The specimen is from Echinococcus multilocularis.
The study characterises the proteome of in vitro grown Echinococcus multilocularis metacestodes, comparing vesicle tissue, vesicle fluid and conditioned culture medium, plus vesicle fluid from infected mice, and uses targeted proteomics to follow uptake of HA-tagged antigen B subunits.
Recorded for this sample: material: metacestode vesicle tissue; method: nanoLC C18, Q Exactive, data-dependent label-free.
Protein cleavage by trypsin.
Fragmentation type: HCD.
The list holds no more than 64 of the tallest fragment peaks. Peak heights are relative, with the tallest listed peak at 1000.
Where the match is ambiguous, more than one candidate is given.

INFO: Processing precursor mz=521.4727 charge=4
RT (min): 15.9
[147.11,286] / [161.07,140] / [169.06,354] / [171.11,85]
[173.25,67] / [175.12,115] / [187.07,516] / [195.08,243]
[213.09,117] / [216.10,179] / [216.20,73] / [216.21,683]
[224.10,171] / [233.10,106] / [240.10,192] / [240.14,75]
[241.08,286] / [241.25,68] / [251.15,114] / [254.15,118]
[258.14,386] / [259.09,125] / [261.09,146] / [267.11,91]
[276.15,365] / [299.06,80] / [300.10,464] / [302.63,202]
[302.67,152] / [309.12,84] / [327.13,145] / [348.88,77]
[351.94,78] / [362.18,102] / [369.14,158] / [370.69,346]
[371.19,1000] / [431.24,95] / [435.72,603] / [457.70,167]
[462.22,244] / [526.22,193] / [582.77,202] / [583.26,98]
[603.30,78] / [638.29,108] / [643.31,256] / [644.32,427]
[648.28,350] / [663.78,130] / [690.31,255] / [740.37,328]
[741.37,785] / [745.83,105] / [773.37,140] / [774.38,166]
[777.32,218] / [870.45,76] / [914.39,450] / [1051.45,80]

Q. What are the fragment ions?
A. 147.11: y1+; 276.15: y2+; 462.22: y4+; 648.28: y6+; 777.32: y7+; 914.39: y8+; 457.70: y8++; 1051.45: y9+; 526.22: y9++; 582.77: y10++; 690.31: y12++; 187.07: b2+; 258.14: y2-H2O+; 638.29: y11-NH3++; 745.83: y13-NH3++; 169.06: b2-H2O+; 300.10: b3-H2O+

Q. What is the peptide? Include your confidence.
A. EGMEEQSQLHHEGEGEEK (high, 99%)

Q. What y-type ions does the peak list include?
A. y1, y2, y4, y6, y7, y8, y9, y10 and y12.

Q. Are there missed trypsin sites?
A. No missed sites.